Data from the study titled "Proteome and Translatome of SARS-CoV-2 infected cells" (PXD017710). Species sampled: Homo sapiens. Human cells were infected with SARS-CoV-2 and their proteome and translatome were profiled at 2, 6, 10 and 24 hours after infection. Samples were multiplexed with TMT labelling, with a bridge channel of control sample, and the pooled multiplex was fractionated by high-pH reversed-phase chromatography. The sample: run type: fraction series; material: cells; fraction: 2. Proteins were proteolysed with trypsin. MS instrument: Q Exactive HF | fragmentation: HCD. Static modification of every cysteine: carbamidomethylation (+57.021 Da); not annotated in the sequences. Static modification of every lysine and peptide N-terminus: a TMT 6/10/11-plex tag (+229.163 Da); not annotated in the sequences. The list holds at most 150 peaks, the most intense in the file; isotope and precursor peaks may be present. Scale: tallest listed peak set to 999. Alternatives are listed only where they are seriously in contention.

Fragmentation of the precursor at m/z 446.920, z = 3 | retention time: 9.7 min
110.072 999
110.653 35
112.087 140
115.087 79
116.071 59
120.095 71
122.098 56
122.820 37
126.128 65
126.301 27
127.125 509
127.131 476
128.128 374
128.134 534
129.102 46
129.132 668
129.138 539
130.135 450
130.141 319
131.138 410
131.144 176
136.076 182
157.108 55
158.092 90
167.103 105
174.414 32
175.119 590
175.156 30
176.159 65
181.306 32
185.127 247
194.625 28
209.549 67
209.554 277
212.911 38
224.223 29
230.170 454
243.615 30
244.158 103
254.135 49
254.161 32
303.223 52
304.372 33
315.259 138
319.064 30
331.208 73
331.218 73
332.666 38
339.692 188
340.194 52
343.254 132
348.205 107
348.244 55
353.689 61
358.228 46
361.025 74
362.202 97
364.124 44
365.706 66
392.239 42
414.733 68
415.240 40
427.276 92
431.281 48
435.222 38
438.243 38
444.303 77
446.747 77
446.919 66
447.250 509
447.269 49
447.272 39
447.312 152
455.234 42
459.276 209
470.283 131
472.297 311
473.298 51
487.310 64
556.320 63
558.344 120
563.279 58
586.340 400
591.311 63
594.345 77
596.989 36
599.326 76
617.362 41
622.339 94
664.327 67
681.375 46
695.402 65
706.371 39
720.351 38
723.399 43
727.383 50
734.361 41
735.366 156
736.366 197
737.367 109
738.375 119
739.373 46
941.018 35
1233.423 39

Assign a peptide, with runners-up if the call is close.
IENHEGVRR (0.99)

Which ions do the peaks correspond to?
110.072  imm(H)
112.087  imm(R-NH3)
126.128  reporter
127.125  reporter
127.131  reporter
128.128  reporter
128.134  reporter
129.132  reporter
129.138  reporter
130.135  reporter
130.141  reporter
131.138  reporter
131.144  reporter
157.108  y1-H2O+
158.092  y1-NH3+
175.119  y1+
230.170  intact tag
244.158  y4++
315.259  a1+
331.218  y2+
343.254  b1+
353.689  b4-NH3++
362.202  b4++
444.303  a2+
446.919  p+++
455.234  b6++
470.283  y4-NH3+
472.297  b2+
473.298  b2+ isotope
487.310  y4+
558.344  a3+
586.340  b3+
599.326  y5-NH3+
695.402  a4+
706.371  b4-NH3+
723.399  b4+

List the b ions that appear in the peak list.
b1, b2, b3, b4 and b6.

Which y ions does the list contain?
y1, y2 and y4.

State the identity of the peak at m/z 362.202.
The ion at m/z 362.202 is b4++, corresponding to the first 4 residues (IENH), charge 2+.